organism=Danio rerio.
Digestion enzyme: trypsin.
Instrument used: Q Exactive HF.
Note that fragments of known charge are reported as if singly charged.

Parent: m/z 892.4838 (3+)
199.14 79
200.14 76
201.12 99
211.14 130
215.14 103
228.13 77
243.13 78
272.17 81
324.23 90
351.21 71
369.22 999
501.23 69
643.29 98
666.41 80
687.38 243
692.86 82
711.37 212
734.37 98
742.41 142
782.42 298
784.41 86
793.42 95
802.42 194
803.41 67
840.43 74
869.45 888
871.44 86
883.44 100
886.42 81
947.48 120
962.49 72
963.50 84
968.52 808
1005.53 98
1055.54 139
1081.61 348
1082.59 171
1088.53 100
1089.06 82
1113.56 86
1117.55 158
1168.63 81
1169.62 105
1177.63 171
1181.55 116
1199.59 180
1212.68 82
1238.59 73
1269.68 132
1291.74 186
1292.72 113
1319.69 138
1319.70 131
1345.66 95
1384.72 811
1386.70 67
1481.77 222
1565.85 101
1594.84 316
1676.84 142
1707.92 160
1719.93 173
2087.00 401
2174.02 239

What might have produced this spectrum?
  TAVNISRPSEITDPILVSAENVPPR (confidence 0.98)

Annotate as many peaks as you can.
369.22 y(3)
869.45 y(8)
1384.72 b(13)
968.52 y(9)
1081.61 y(10)
1594.84 b(15)
782.42 y(7)
1481.77 b(14)
711.37 y(6)
1291.74 y(12)
1707.92 b(16)
742.41 b(7)
1055.54 b(10)
1269.68 b(12)
211.14 internal PI
215.14 internal IT
201.12 internal IS
643.29 internal PSEITD
324.23 internal PIL
1089.06 y(20)^2+
692.86 b(13)^2+
1168.63 b(11)
272.17 b(3)
243.13 internal EI
228.13 internal NI
200.14 internal NI-CO

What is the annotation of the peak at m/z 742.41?
That peak, m/z 742.41, is b(7): the first 7 residues (TAVNISR), charge 1+.